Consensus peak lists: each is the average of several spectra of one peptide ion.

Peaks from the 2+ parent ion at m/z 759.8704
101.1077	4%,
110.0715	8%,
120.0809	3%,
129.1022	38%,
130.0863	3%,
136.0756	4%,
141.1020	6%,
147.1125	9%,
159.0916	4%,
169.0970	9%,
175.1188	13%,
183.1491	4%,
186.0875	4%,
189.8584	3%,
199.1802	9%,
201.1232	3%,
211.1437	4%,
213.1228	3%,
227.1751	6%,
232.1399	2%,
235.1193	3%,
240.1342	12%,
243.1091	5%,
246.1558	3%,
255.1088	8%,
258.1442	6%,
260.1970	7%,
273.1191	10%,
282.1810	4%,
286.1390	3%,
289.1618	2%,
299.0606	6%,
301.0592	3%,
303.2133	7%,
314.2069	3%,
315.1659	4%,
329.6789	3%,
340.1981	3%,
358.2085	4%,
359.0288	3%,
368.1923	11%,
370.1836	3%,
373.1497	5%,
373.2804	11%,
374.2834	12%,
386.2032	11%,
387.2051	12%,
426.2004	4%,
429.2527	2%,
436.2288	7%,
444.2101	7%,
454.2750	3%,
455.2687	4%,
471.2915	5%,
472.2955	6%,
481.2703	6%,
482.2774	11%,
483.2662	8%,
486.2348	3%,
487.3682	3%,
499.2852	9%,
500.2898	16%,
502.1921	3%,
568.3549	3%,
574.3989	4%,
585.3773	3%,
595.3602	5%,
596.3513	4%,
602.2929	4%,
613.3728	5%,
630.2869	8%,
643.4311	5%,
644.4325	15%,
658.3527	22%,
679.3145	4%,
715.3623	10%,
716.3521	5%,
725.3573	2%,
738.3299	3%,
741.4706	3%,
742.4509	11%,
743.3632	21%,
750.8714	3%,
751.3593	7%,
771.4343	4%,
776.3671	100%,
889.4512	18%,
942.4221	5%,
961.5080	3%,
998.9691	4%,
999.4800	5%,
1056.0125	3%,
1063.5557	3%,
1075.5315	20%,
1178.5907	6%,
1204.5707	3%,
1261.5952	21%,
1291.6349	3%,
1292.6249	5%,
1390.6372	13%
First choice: KEGEWIPNEFGGR - 99%
Mods: none
Calculated monoisotopic mass: 1517.7263 Da
Matched intensity: 37%
Backbone bonds with an ion: 11 of 12
Protein's organism: Escherichia coli
Stretches of unproven order: N8-E9
Fragment assignments: a1+ = 101.11; Imm-F = 120.08; Imm-W = 159.09; y1+ = 175.12; y2+ = 232.14; b2-H2O+ = 240.13; b2+ = 258.14; y3+ = 289.16; b3+ = 315.17; GEW internal = 373.15; b4-H2O+ = 426.20; y4+ = 436.23; b4+ = 444.21; GEWI internal = 486.23; EGEW internal = 502.19; a5+ = 602.29; b5+ = 630.29; y6+ = 679.31; b6-H2O+ = 725.36; prec-NH3++ = 751.36; y7+ = 776.37; y8+ = 889.45; y9+ = 1075.53; y10+ = 1204.57; y11+ = 1261.60; y12+ = 1390.64

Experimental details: Organism: Escherichia coli. Precursors were fragmented using HCD.